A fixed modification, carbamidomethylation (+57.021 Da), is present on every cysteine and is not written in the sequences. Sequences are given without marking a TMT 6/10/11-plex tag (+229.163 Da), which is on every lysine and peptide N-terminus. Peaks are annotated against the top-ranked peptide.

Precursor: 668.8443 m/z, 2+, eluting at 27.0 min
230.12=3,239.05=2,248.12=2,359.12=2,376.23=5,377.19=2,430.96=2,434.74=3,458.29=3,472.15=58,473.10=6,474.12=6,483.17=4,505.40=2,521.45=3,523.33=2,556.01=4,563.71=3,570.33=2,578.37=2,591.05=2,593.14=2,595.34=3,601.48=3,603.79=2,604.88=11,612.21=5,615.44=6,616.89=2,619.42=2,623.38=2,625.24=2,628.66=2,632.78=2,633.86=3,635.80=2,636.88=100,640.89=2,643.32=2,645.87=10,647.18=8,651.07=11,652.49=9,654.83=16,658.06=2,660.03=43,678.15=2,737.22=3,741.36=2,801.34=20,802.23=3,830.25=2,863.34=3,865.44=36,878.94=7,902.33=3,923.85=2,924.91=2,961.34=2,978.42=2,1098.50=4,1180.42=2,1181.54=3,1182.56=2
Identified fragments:
- y4, 472.15
- b5, 865.44
- y7-NH3, 830.25
- parent-H2O++, 660.03
- y4 isotope, 473.10
Match: M(+15.99)LM(+15.99)LDPAER
Confidence: 0.65
Other possibilities: none in contention
Precursor neutral mass: 1335.674 Da

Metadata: The origin of the sample is Homo sapiens. The sample: material: cells (streptavidin-enriched proximity-labeled proteins); genotype: doxycycline-inducible AT1R-APEX overexpression; extract: biotin-streptavidin enrichment; method: TMT multiplexed labeling, Orbitrap. The digest was prepared with trypsin. Fragmentation by CID. The fragment scans are low resolution (about ±0.5 m/z).